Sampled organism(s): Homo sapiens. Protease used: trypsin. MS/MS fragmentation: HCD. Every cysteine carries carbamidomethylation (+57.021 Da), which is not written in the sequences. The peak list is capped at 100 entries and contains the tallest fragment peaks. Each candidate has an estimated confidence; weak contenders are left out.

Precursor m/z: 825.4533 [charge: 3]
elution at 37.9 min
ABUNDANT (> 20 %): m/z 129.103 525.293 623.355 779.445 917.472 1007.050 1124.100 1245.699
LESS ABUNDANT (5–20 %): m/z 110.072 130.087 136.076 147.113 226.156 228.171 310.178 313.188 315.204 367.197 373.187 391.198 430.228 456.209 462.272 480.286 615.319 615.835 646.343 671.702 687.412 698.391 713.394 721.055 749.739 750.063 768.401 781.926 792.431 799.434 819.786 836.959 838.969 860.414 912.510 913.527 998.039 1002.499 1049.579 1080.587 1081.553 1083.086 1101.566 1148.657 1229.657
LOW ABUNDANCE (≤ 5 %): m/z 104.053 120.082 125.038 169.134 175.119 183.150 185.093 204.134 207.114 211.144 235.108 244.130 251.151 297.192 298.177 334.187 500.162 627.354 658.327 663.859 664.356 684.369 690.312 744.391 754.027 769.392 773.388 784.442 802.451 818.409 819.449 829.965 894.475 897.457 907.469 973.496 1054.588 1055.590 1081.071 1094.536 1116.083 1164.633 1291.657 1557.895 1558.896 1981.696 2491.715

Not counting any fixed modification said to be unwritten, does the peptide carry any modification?
No.

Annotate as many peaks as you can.
y_1 (147.113) | y_2 (310.178) | y_3 (367.197) | y_4 (480.286) | y_5 (627.354) | y_6 (698.391) | y_7 (799.434) | y_8 (912.510) | y_9 (1049.579) | y_9(2+) (525.293) | y_10 (1148.657) | y_11 (1245.699) | y_11(2+) (623.355) | y_14 (1557.895) | y_14(2+) (779.445) | y_15(2+) (836.959) | y_16(2+) (894.475) | y_18(2+) (1007.050) | y_19(2+) (1080.587) | y_20(2+) (1124.100) | y_20(3+) (749.739) | y_21(3+) (792.431) | b_2 (228.171) | b_3 (315.204) | b_4 (462.272) | b_6 (687.412) | b_7 (802.451) | b_8 (917.472) | b_10 (1101.566) | b_11 (1229.657) | b_11(2+) (615.319) | b_12(2+) (663.859) | b_13(2+) (713.394) | b_14(2+) (781.926) | b_18(2+) (998.039) | b_19(2+) (1054.588) | b_20(2+) (1083.086) | b_21(2+) (1164.633) | y_1-18 (129.103) | y_1-17 (130.087) | b_2-17 (211.144) | b_3-18 (297.192) | b_3-17 (298.177) | b_7-18 (784.442) | b_15-17(2+) (829.965) | precursor-18(3+) (819.449) | precursor-17(3+) (819.786) | internal-PS (185.093) | internal-SF-28 (207.114) | internal-PK (226.156) | internal-SF (235.108) | internal-KD (244.130) | internal-HL (251.151) | internal-PSK (313.188) | internal-PVH (334.187) | internal-PKDD (456.209) | H immonium (110.072) | F immonium (120.082) | Y immonium (136.076) | b_12(2+) iso1 (664.356) | y_14 iso1 (1558.896)

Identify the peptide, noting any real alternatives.
VKSFPKDDPSKPVHLTAFLGYK (0.99)